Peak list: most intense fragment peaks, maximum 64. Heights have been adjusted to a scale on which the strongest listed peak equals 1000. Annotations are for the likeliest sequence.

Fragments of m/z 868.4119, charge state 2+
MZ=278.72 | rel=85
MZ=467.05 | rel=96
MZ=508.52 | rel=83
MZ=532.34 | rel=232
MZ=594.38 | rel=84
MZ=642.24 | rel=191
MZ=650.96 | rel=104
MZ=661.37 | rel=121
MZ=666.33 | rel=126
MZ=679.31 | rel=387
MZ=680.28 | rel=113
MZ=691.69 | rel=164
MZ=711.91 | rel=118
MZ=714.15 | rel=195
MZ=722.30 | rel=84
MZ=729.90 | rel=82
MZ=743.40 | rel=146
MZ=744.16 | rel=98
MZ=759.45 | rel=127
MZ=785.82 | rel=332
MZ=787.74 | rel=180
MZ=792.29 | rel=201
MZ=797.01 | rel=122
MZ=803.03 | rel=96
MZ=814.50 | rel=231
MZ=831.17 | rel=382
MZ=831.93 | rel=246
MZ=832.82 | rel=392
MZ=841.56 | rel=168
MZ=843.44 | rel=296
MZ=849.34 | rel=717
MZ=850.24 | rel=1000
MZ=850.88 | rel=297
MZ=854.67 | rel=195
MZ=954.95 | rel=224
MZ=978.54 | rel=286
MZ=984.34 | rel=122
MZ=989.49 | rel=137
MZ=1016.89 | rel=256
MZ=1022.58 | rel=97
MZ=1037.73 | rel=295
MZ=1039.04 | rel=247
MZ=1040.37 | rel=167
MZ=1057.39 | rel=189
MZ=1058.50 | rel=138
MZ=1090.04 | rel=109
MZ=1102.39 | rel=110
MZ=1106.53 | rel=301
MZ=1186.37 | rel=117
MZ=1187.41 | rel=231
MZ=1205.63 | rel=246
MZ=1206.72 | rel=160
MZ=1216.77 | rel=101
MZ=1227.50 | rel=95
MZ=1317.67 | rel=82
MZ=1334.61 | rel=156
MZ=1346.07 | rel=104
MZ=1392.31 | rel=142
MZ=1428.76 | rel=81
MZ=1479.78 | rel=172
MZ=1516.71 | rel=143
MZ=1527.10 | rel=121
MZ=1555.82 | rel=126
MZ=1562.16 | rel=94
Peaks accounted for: 532.34 is y(4)+; 679.31 is y(5)+ +F; 792.29 is y(6)+ +I; 849.34 is y(7)+ +G; 978.54 is y(8)+ +E; 1106.53 is y(9)+ +Q; 1205.63 is y(10)+ +V; 1334.61 is y(11)+ +E; 1057.39 is b(10)+; 1317.67 is b(12)+ +FL; 661.37 is y(5)-H2O+; 1040.37 is b(10)-NH3+; 680.28 is y(5)+ iso1; 1058.50 is b(10)+ iso1; 1206.72 is y(10)+ iso1
Candidate peptides:
* EQSGEVQEGIFLDER 99%
Precursor error: +1.8 ppm; Bonds covered: 9 of 14; Protein's organism: Ceratopteris richardii; Order not fixed by the main ion series: E1-G4, D13-R15

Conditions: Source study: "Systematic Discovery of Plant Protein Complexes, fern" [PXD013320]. The sample comes from Ceratopteris richardii. The protein sample was treated with trypsin for digestion. Mass spectrometer used: Orbitrap Fusion. Fragments were measured at unit resolution, so match them within 0.5 m/z.